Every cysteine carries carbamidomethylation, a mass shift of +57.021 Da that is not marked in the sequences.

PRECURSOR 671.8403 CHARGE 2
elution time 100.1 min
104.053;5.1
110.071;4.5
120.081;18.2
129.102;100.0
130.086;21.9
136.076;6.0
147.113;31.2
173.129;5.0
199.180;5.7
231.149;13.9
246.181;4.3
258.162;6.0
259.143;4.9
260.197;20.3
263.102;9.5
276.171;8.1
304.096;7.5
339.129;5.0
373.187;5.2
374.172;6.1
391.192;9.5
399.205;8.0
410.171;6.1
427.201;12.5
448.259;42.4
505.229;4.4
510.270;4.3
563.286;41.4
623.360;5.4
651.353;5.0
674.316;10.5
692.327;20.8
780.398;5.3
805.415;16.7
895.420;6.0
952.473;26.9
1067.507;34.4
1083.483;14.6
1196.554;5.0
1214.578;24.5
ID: KFDFLEN[Deamidated]GMLK, 99%
Modified residues: deamidation on N7 | Molecular formula: C62H95N13O18S | Precursor error: +1.6 ppm | Matched intensity: 85% | Neutral mass: 1341.666 Da | Order not fixed by the main ion series: G8-M9
Fragment matches: y1-H2O+ 129.102 | y4+ 448.259 | y5+ 563.286 | y9+ 1067.507 | y1+ 147.113 | y8+ 952.473 | y10+ 1214.578 | y1-NH3+ 130.086 | y6+ 692.327 | y2+ 260.197 | imm. F 120.081 | y7+ 805.415 | b9+ 1083.483 | y6-H2O+ 674.316 | internal-FD 263.102 | b2+ 276.171 | internal-N[Deamidated]GM 304.096 | b3-NH3+ 374.172 | internal-FDF 410.171 | b2-H2O+ 258.162 | b7+ 895.420 | b6+ 780.398 | b3-H2O+ 373.187 | imm. M 104.053 | b5+ 651.353 | b2-NH3+ 259.143 | internal-DFLE 505.229

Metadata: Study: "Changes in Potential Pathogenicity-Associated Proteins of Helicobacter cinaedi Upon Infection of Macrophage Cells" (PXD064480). The sample was sourced from Helicobacter cinaedi CCUG 18818 = ATCC BAA-847. Sample conditions: strain: ATCC BAA-847. The digestion used trypsin. Instrument for these spectra: Q Exactive HF.